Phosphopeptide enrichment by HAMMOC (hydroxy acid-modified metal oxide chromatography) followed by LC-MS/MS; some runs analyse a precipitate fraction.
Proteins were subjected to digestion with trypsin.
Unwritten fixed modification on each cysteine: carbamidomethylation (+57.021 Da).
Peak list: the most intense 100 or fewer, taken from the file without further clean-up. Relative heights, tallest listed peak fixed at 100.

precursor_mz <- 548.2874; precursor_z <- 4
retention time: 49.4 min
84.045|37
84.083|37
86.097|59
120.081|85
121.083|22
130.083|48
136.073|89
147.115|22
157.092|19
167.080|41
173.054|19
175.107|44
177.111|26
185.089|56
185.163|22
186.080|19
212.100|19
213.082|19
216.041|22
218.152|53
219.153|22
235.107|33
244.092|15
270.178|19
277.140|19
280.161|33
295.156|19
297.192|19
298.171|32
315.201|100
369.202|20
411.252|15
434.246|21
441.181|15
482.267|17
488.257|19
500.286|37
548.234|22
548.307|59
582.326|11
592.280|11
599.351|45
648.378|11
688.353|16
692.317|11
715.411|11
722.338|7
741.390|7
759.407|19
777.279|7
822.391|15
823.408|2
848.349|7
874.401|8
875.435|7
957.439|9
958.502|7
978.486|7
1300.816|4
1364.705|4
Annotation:
m/z 84.045: immonium E-H2O
m/z 84.083: immonium K-NH3
m/z 86.097: immonium L/I
m/z 130.083: y1-NH3
m/z 136.073: immonium Y
m/z 147.115: y1
m/z 173.054: internal DG
m/z 175.107: a2
m/z 185.089: b2-H2O
m/z 218.152: y2
m/z 235.107: internal AY
m/z 244.092: internal QD
m/z 297.192: y3-H2O
m/z 298.171: y3-NH3
m/z 315.201: y3
m/z 482.267: b5-H2O
m/z 500.286: b5
m/z 582.326: y6-NH3
m/z 599.351: y6
Putative peptide: TTPSIIAYTQDGETLVGQPAK
Conf.: high
Molecular formula: C96H156N24O34
Error: -0.5 ppm
Matched intensity: 51%
Bond coverage: 5 of 20
Stretches of unproven order: T1-I5, I6-L15, V16-Q18